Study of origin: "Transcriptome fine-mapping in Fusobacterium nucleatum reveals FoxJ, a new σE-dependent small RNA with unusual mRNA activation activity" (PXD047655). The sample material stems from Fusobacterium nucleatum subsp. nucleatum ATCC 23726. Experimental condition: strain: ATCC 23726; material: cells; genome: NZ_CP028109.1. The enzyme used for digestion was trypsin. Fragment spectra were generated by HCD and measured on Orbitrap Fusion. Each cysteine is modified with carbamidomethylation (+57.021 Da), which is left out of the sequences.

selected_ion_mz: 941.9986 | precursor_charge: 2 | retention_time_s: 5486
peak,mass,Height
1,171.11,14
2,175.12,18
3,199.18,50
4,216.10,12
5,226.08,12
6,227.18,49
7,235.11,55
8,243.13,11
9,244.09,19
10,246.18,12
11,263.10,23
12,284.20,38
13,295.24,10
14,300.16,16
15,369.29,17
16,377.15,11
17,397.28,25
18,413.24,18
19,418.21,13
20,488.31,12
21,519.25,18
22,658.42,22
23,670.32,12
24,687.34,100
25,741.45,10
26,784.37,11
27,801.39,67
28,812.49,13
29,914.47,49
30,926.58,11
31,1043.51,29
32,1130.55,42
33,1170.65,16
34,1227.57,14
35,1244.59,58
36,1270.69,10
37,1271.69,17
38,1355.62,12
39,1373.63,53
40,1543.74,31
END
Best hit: LLLGLENSEINPATNER
Estimated confidence: 99%
Modified residues: none
Monoisotopic mass: 1881.9796 Da
Error: +1.6 ppm
Protein match: ABC transporter, ATP-binding protein (uup, D5RCY8)
Residues: 48-64
Taxon: Fusobacterium nucleatum
Ions assigned: 687.34 -> y6 | 801.39 -> y7 | 1244.59 -> y11 | 1373.63 -> y12 | 199.18 -> a2 | 914.47 -> y8 | 227.18 -> b2 | 1130.55 -> y10 | 284.20 -> int LLG | 1543.74 -> y14 | 1043.51 -> y9 | 397.28 -> b4 | 244.09 -> int EN | 413.24 -> int LGLE | 175.12 -> y1 | 519.25 -> y4 | 369.29 -> a4 | 300.16 -> int GLE | 171.11 -> int LG | 1227.57 -> y11-NH3 | 418.21 -> y3 | 670.32 -> y6-NH3 | 1355.62 -> y12-H2O | 226.08 -> int EN-H2O | 216.10 -> int TN | 243.13 -> int LE | 784.37 -> y7-NH3